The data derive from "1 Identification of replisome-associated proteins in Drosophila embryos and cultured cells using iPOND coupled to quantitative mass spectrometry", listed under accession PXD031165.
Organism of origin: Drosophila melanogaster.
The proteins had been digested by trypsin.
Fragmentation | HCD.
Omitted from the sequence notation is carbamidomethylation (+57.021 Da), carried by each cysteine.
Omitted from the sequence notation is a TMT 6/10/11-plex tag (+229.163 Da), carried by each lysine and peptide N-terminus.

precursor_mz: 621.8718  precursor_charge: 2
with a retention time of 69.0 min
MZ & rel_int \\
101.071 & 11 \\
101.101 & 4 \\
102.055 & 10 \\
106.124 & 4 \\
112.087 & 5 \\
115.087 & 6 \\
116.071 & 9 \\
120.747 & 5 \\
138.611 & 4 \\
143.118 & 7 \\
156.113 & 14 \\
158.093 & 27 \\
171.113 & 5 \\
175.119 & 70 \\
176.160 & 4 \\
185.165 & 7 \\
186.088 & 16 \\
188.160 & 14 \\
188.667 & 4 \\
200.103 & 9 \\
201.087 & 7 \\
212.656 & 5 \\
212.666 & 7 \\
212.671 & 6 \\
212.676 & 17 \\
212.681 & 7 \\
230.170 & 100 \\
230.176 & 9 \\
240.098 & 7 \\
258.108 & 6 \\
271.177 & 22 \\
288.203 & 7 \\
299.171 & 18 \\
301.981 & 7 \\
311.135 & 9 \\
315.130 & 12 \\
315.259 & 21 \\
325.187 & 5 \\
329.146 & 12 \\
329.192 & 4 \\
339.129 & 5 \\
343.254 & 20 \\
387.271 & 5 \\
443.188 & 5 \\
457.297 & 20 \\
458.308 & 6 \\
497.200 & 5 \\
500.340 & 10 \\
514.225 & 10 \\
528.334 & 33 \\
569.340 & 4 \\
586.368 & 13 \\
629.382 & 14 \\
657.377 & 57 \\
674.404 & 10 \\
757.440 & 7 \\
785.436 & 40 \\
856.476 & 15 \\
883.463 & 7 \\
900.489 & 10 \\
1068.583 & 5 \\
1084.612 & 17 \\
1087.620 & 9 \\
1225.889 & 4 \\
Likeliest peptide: LNAEQAVLR
Confidence: 99%
Runners-up: n/a
Modifications: only the fixed ones | Molecular formula: C51[13C]4H96N15[15N]O16 | Backbone bonds with an ion: 8 of 8 | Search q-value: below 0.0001 | Stretches of unproven order: none
Fragment assignments: 101.07 [immonium Q], 102.06 [immonium E], 112.09 [immonium R-NH3], 143.12 [int. AV-CO], 158.09 [y1-NH3], 171.11 [int. AV], 175.12 [y1], 186.09 [int. NA], 200.10 [int. QA], 201.09 [int. AE], 230.17 [whole tag], 240.10 [int. EQ-H2O], 258.11 [int. EQ], 271.18 [y2-NH3], 288.20 [y2], 299.17 [int. QAV], 311.14 [int. AEQ-H2O], 315.13 [int. NAE], 315.26 [a1], 329.15 [int. AEQ], 343.25 [b1], 387.27 [y3], 443.19 [int. NAEQ], 457.30 [b2], 458.31 [y4], 500.34 [a3], 528.33 [b3], 569.34 [y5-NH3], 586.37 [y5], 629.38 [a4], 657.38 [b4], 757.44 [a5], 785.44 [b5], 856.48 [b6], 883.46 [y8-NH3], 900.49 [y8]